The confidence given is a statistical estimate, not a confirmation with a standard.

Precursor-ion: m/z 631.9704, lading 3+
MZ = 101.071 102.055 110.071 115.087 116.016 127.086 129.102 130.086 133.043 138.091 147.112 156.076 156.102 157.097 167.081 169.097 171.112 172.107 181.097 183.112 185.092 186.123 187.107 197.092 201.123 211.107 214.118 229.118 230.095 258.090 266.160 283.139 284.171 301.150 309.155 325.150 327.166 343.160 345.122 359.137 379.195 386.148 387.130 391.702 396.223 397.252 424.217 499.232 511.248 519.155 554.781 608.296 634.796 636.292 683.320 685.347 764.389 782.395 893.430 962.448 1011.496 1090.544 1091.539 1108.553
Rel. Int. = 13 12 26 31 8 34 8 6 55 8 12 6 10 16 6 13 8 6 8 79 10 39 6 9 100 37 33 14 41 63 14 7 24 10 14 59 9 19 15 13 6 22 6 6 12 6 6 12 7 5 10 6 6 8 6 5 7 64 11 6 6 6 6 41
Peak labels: 147.112 [y1], 284.171 [y2], 397.252 [y3], 685.347 [y5], 782.395 [y6], 391.702 [y6++], 1011.496 [y8], 1108.553 [y9], 554.781 [y9++], 634.796 [y10++], 683.320 [y11++], 229.118 [b2], 343.160 [b3], 129.102 [y1-H2O], 130.086 [y1-NH3], 266.160 [y2-H2O], 893.430 [y7-NH3], 1090.544 [y9-H2O], 211.107 [b2-H2O], 325.150 [b3-H2O], 424.217 [b4-H2O], 511.248 [b5-H2O], 102.055 [a1], 201.123 [a2], 157.097 [int(SP-CO)], 167.081 [int(SP-H2O)], 169.097 [int(VS-H2O)], 185.092 [int(SP)], 186.123 [int(VN-CO)], 187.107 [int(VS)], 214.118 [int(VN)], 230.095 [int(PC[Carbamidomethyl]-CO)], 258.090 [int(PC[Carbamidomethyl])], 283.139 [int(NVS-H2O)], 301.150 [int(NVS)], 309.155 [int(PTQ-H2O)], 327.166 [int(PTQ)], 345.122 [int(SPC[Carbamidomethyl])], 359.137 [int(C[Carbamidomethyl]PT)], 386.148 [int(QPC[Carbamidomethyl])], 499.232 [int(PC[Carbamidomethyl]QL)], 636.292 [int(PC[Carbamidomethyl]QLH)], 101.071 [Q immonium], 110.071 [H immonium], 133.043 [C(cam) immonium], 1091.539 [y9-H2O M+1]
Sequences that fit:
- EVNVSPC[Carbamidomethyl]PTQPC[Carbamidomethyl]QLHK - confident, 99%
Calculated mass: 1892.8873 Da
Precursor error: +1.1 ppm
Explained intensity: 78%
Bonds covered: 11 of 15
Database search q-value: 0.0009
Protein: NPC intracellular cholesterol transporter 2 (Npc2, F7FJQ3)
Residues: 68-83
Order not fixed by the main ion series: E1-V2, V4-S5, T9-Q10, C12-Q13

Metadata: Sample from Rattus norvegicus. Sample details: method: nanoLC-MS/MS, data-dependent acquisition, label-free. Cleaved with trypsin.